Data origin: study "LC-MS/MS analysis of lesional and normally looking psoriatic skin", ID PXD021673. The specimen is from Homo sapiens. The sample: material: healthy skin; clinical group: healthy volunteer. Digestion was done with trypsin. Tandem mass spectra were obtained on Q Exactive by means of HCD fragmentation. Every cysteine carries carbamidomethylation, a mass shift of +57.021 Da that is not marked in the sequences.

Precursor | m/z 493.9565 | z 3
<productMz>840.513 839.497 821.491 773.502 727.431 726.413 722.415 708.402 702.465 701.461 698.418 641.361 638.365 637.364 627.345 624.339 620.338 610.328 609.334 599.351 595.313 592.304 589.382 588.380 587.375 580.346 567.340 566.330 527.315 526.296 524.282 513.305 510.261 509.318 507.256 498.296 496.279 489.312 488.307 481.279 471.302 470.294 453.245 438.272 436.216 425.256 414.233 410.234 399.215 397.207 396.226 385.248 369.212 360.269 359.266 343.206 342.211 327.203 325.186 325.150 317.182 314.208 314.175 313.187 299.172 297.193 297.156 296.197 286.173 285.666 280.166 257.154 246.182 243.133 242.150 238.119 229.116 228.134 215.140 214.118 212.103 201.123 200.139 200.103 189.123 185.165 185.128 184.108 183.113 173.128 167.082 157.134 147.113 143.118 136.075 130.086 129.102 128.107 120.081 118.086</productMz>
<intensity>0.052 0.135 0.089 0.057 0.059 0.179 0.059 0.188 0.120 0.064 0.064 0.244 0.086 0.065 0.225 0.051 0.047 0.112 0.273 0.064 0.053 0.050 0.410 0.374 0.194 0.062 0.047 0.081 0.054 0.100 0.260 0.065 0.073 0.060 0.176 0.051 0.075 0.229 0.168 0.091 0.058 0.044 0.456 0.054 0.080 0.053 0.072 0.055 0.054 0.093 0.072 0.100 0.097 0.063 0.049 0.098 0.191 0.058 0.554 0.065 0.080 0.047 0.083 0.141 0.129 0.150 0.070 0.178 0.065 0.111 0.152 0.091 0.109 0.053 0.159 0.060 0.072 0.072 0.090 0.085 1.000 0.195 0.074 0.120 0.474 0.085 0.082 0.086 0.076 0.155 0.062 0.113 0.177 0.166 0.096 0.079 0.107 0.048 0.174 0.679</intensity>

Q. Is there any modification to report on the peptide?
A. No reportable modification.

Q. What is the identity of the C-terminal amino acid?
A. V (valine).

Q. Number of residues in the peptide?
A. 15 residues in total.

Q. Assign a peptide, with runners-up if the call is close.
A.
1. VTIAQGGVLPNIQAV (high, 99%)

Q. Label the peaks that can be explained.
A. y1 = 118.086 | a2 = 173.128 | b2-H2O = 183.113 | y2 = 189.123 | b2 = 201.123 | internal-GGV = 214.118 | b3-H2O = 296.197 | y3-H2O = 299.172 | internal-IAQ = 313.187 | b3 = 314.208 | y3 = 317.182 | internal-LPN = 325.186 | internal-GGVL = 327.203 | b4 = 385.248 | internal-TIAQ = 414.233 | internal-LPNI = 438.272 | internal-PNIQ = 453.245 | b5-NH3 = 496.279 | b5 = 513.305 | internal-PNIQA = 524.282 | a7 = 599.351 | b7-H2O = 609.334 | y6-NH3 = 624.339 | b7 = 627.345 | y6 = 641.361 | a8 = 698.418 | b8-H2O = 708.402 | b8 = 726.413 | b9-H2O = 821.491 | b9 = 839.497

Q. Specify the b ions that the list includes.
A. b2, b3, b4, b5, b7, b8 and b9.

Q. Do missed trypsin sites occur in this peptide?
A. None were missed.

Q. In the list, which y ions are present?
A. y1, y2, y3 and y6.

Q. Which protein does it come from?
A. Histone H2A type 1-A (H2AC1, Q96QV6), residues 101 to 115 (shared; other genes: 12).